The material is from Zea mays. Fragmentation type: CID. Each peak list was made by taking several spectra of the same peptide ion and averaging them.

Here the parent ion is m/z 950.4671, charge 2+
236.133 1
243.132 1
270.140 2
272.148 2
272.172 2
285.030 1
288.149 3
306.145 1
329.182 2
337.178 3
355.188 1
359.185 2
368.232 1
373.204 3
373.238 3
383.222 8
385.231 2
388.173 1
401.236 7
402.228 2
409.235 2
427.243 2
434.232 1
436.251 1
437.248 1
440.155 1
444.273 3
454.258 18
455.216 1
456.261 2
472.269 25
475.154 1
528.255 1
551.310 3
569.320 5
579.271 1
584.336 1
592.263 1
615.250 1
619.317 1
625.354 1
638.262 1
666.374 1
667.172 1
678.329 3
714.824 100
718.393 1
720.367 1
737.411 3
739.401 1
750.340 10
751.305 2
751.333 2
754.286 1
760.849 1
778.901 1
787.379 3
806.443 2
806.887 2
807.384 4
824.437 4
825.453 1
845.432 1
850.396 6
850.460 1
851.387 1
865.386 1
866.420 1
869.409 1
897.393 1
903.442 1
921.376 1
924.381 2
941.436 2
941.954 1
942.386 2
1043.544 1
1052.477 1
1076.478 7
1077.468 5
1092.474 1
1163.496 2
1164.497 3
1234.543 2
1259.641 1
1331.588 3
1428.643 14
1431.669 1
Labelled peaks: 270.14 [b3-H2O]; 272.17 [y2]; 288.15 [b3]; 337.18 [internal APPA]; 373.24 [a4]; 383.22 [b4-H2O]; 401.24 [b4]; 444.27 [a5]; 454.26 [b5-H2O]; 472.27 [b5]; 551.31 [b6-H2O]; 569.32 [b6]; 579.27 [y4]; 666.37 [b7]; 678.33 [y5]; 714.82 [y13++]; 737.41 [b8]; 750.34 [y14++]; 806.44 [b9-H2O]; 806.89 [y15++]; 824.44 [b9]; 825.45 [b9 isotope]; 850.40 [y16++]; 941.44 [parent-H2O++]; 941.95 [parent-NH3++]; 1076.48 [y9]; 1077.47 [y9 isotope]; 1163.50 [y10]; 1164.50 [y10 isotope]; 1234.54 [y11]; 1331.59 [y12]; 1428.64 [y13]
Candidate: TVSLAPPASPDADVFC(+57.02)PR
Confidence: 99%
Could also be: none
Modifications: carbamidomethylation on C16
Monoisotopic mass: 1898.9196 Da
Share of listed intensity explained: 76%
Cleavages seen: 11 of 17
Residues whose order the peaks leave open: T1-V2, P10-D13, F15-C16, P17-R18